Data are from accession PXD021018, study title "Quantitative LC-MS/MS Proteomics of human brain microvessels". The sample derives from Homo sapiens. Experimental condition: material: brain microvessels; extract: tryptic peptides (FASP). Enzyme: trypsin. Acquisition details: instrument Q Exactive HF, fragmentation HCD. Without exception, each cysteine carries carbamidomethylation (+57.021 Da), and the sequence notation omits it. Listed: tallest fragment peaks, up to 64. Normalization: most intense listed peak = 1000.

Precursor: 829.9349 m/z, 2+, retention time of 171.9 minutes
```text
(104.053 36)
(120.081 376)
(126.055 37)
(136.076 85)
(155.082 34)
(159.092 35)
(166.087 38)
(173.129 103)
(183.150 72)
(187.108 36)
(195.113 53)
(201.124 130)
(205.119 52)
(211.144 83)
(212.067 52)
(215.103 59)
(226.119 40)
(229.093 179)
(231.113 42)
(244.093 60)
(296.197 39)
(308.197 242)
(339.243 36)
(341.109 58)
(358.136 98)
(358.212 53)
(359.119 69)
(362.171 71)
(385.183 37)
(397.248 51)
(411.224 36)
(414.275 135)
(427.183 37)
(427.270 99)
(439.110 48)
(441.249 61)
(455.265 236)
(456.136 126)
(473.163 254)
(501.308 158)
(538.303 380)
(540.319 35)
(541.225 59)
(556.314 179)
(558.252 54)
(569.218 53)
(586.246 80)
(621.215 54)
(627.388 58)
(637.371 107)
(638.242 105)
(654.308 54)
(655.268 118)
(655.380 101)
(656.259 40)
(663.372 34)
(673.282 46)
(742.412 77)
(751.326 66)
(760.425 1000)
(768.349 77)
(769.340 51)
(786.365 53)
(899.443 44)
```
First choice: NNEDISIIPPLFTVS [near certain, 99%]
Calculated monoisotopic mass: 1657.8563 Da | Error: -0.6 ppm | Bond coverage: 9 of 14 | Specificity: one end was not made by the enzyme | Order taken from the database: P10-T13, V14-S15
Peak annotations:
120.081 → immonium F
173.129 → int IS-CO
183.150 → int IP-CO
187.108 → y2-H2O
195.113 → int PP
201.124 → int IS
205.119 → y2
211.144 → int IP
212.067 → b2-NH3
229.093 → b2
244.093 → int NE
308.197 → int IPP
341.109 → b3-NH3
358.136 → b3
358.212 → int PLF
359.119 → int NED
455.265 → int PPLF
456.136 → b4-NH3
473.163 → b4
556.314 → int PPLFT
558.252 → a5
569.218 → b5-NH3
586.246 → b5
655.268 → b6-H2O
655.380 → int PPLFTV
656.259 → b6-NH3
663.372 → y6
673.282 → b6
742.412 → y7-H2O
760.425 → y7
768.349 → b7-H2O
769.340 → b7-NH3
786.365 → b7
899.443 → b8